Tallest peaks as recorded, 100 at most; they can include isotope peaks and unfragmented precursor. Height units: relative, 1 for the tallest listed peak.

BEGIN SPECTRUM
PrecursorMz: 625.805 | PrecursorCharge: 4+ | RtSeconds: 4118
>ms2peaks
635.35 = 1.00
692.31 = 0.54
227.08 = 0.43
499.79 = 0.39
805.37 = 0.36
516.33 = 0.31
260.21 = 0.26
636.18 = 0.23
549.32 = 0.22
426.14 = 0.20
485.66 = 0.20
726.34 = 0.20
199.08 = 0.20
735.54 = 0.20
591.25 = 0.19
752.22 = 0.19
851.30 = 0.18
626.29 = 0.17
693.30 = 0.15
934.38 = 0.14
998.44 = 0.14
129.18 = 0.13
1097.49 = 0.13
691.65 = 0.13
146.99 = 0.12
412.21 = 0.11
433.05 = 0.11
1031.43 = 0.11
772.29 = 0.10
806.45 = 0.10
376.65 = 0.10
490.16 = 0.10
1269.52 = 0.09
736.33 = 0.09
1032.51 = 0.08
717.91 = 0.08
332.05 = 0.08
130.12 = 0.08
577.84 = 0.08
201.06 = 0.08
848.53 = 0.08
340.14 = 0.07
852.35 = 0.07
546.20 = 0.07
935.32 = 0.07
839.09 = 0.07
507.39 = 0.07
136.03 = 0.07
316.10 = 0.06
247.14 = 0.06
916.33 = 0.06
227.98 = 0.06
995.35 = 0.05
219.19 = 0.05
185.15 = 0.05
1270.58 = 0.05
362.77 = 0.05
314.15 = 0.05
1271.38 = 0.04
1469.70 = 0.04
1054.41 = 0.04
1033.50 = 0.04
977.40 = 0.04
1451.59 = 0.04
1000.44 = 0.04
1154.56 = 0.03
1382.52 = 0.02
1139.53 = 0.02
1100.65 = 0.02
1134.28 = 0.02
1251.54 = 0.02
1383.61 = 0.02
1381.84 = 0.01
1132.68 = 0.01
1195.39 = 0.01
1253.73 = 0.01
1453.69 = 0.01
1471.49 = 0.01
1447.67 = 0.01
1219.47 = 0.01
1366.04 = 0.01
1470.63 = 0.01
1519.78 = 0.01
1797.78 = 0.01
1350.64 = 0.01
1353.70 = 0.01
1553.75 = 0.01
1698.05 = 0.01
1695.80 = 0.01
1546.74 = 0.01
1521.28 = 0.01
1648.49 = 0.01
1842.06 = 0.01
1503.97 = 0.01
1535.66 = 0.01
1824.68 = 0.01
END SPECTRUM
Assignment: SQDHFHVFVGDLSPEITTDDIK
Assignment confidence: firm, 99%
Elemental formula: C111H166N28O38
Explained intensity: 68%
Bonds covered: 15 of 21
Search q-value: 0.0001
From protein: Cytotoxic granule associated RNA binding protein TIA1 (tia1.L, Q68EU5)
Protein positions: 102-123
Species: Xenopus laevis
Assignments: y(1)+ at 146.99, y(2)+ at 260.21, y(4)+ at 490.16, y(5)+ at 591.25, y(6)+ at 692.31, y(7)+ at 805.37, y(8)+ at 934.38, y(9)+ at 1031.43, y(9)++ at 516.33, b(6)+ at 752.22, b(6)++ at 376.65, b(7)+ at 851.30, b(7)++ at 426.14, b(8)+ at 998.44, b(8)++ at 499.79, b(9)+ at 1097.49, b(9)++ at 549.32, b(10)+ at 1154.56, b(10)++ at 577.84, b(11)+ at 1269.52, b(11)++ at 635.35, b(12)+ at 1382.52, b(12)++ at 691.65, b(13)+ at 1469.70, b(13)++ at 735.54, b(15)+ at 1695.80, b(15)++ at 848.53, y(8)-H2O+ at 916.33, b(2)-NH3+ at 199.08, b(3)-NH3+ at 314.15, b(13)-H2O+ at 1451.59, b(13)-H2O++ at 726.34, b(19)-H2O++ at 1054.41, y(6)+ M+1 at 693.30, y(7)+ M+1 at 806.45, b(7)+ M+1 at 852.35, y(8)+ M+1 at 935.32, y(9)+ M+1 at 1032.51, b(11)+ M+1 at 1270.58, b(12)+ M+1 at 1383.61, b(13)+ M+1 at 1470.63

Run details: The sample derives from Xenopus laevis. Experimental condition: material: egg extract; extract: biotinylated H3.3 N-terminal tail peptide pull-down, streptavidin beads. Digestion of the proteins employed trypsin. Measured on Orbitrap Fusion (HCD). Fragment m/z values are accurate only to about 0.5.